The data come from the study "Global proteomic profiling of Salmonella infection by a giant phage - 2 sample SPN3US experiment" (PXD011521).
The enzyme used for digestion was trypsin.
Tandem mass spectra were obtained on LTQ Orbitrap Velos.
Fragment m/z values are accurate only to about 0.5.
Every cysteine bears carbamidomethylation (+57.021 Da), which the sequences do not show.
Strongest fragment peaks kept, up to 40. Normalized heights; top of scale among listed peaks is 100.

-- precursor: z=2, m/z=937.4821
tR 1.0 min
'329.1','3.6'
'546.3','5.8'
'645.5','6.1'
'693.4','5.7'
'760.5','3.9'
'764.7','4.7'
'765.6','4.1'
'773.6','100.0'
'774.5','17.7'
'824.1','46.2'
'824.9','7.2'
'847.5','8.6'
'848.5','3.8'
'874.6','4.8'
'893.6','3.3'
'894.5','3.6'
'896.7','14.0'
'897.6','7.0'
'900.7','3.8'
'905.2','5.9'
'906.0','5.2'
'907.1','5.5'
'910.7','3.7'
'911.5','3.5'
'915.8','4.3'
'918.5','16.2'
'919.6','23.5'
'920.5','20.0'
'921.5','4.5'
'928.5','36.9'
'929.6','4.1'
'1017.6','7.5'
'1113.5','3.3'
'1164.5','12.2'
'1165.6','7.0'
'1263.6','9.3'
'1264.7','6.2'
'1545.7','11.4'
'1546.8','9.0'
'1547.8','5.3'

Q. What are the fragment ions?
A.
773.6  y_15^2
824.1  y_16^2
928.5  p-H2O^2
918.5  y_9
1164.5  y_11
1545.7  y_15
1263.6  y_12
1546.8  y_15 iso1
847.5  y_8
1017.6  y_10
1165.6  y_11 iso1
1264.7  y_12 iso1
645.5  y_6
546.3  y_5
693.4  b_7-NH3
760.5  y_7
848.5  y_8 iso1

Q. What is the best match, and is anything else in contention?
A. {"QVTPGQVM[+15.9949]VASDVAQLSK": "99%"}

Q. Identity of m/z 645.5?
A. The peak at m/z 645.5 belongs to y_6, i.e. the last 6 residues (VAQLSK), charge 1+.

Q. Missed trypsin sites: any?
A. None present.

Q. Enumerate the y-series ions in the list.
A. y5, y6, y7, y8, y9, y10, y11, y12, y15 and y16.

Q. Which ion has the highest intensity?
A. Identity of m/z 773.6: y_15^2 - the last 15 residues (PGQVMVASDVAQLSK), charge 2+.